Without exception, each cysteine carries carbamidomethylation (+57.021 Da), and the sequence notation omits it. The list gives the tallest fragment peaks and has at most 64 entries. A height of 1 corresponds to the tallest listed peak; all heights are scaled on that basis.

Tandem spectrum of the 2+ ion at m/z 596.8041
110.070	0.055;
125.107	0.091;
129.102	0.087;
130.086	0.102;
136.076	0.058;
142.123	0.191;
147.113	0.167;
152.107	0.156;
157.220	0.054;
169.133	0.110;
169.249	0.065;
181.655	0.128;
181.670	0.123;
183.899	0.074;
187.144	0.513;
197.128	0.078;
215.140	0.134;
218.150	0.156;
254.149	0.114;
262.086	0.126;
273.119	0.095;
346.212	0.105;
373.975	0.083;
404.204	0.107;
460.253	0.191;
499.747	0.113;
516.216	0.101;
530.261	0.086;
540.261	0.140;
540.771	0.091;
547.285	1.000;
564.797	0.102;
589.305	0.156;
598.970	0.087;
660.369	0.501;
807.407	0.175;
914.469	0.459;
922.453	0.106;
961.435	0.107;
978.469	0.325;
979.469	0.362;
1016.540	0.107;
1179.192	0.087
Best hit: LTGNM(ox)ISNQAK
Match probability: 99%
Modified residues: oxidation on M5; Chemical formula: C48H85N15O18S; Precursor mass error: +1.6 ppm; Bond coverage: 9 of 10; Measured neutral mass: 1191.594 Da
Identified fragments:
110.070	0.055 unassigned;
125.107	0.091 unassigned;
129.102	0.087 y1-H2O;
130.086	0.102 y1-NH3;
136.076	0.058 unassigned;
142.123	0.191 unassigned;
147.113	0.167 y1;
152.107	0.156 unassigned;
157.220	0.054 unassigned;
169.133	0.110 unassigned;
169.249	0.065 unassigned;
181.655	0.128 unassigned;
181.670	0.123 unassigned;
183.899	0.074 unassigned;
187.144	0.513 a2;
197.128	0.078 b2-H2O;
215.140	0.134 b2;
218.150	0.156 y2;
254.149	0.114 b3-H2O;
262.086	0.126 int. NM(ox);
273.119	0.095 int. TGN;
346.212	0.105 y3;
373.975	0.083 unassigned;
404.204	0.107 y7++;
460.253	0.191 y4;
499.747	0.113 unassigned;
516.216	0.101 b5-NH3;
530.261	0.086 y5-NH3;
540.261	0.140 y10++;
540.771	0.091 unassigned;
547.285	1.000 y5;
564.797	0.102 unassigned;
589.305	0.156 unassigned;
598.970	0.087 unassigned;
660.369	0.501 y6;
807.407	0.175 y7;
914.469	0.459 y9-CH4SO;
922.453	0.106 unassigned;
961.435	0.107 y9-NH3;
978.469	0.325 y9;
979.469	0.362 y9 13C;
1016.540	0.107 unassigned;
1179.192	0.087 unassigned

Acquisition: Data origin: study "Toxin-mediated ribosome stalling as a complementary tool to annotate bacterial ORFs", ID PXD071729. The specimen is from Mycobacterium tuberculosis H37Rv. The proteins had been digested by trypsin. Run on Orbitrap Eclipse.